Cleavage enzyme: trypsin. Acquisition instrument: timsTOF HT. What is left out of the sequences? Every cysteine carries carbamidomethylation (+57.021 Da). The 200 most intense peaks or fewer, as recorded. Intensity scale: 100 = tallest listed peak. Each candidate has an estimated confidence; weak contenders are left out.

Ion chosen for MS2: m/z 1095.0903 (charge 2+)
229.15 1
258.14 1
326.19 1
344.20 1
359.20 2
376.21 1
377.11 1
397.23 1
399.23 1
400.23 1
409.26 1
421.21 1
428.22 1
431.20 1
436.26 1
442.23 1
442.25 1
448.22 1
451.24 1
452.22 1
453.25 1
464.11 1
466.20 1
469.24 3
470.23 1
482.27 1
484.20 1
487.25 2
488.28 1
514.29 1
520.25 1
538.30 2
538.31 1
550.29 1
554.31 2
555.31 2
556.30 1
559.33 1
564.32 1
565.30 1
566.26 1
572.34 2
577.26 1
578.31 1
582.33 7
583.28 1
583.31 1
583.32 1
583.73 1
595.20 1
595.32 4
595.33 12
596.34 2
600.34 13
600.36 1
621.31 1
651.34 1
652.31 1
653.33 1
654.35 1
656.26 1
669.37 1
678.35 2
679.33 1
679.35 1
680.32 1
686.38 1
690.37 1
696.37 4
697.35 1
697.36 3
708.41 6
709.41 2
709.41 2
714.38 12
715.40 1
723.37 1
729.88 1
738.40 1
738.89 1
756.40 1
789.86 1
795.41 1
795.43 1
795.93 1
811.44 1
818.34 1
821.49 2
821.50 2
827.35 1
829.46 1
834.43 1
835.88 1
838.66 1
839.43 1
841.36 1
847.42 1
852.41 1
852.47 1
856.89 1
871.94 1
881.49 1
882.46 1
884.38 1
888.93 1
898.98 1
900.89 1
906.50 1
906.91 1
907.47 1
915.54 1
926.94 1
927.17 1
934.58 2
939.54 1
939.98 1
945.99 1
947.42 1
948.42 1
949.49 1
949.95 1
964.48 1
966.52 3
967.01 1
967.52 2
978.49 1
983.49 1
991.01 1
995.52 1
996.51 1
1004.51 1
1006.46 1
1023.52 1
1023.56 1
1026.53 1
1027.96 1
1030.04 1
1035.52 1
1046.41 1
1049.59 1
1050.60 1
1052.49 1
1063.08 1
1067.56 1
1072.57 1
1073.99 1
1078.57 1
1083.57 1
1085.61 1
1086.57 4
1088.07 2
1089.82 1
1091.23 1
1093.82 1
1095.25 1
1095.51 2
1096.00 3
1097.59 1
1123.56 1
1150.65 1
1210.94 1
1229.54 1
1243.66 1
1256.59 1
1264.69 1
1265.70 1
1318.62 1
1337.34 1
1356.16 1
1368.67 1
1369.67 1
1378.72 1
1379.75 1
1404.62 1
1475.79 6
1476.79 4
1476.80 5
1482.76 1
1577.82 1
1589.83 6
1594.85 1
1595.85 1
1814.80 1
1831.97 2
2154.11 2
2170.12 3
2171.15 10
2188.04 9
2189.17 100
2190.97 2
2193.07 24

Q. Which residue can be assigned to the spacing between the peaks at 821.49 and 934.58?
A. Observed difference: 113.09. Matching residue: leucine or isoleucine (L/I). Residue mass: 113.08.

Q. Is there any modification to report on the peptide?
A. Modifications to report: none.

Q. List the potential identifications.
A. GSLTQINPNNTDLIIGPFFK
Confidence: secure
Also possible: none

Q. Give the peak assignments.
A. 538.30 is y4; 595.33 is y5; 708.41 is y6; 821.49 is y7; 934.58 is y8; 1049.59 is y9; 1150.65 is y10; 1264.69 is y11; 1378.72 is y12; 1475.79 is y13; 738.40 is y13^2; 1589.83 is y14; 795.43 is y14^2; 966.52 is y17^2; 258.14 is b3; 359.20 is b4; 487.25 is b5; 600.34 is b6; 714.38 is b7; 811.44 is b8; 1368.67 is b13; 1594.85 is b15; 729.88 is y13-NH3^2; 469.24 is b5-H2O; 470.23 is b5-NH3; 582.33 is b6-H2O; 583.31 is b6-NH3; 696.37 is b7-H2O; 697.35 is b7-NH3; 907.47 is b9-H2O; 1577.82 is b15-NH3; 572.34 is a6; 686.38 is a7; 1086.57 is precursor-NH3^2; 2189.17 is precursor; 709.41 is y6 iso1; 795.93 is y14^2 iso1; 1050.60 is y9 iso1; 1369.67 is b13 iso1; 1476.79 is y13 iso1; 1476.80 is y13 iso1

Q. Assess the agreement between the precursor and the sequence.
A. We calculate m/z 1095.0837, so the error is +6.0 ppm.

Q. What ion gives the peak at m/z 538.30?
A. m/z: 538.30 | Ion: y4 | Description: the last 4 residues (PFFK), charge 1+

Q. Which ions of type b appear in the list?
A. b3, b4, b5, b6, b7, b8, b13 and b15.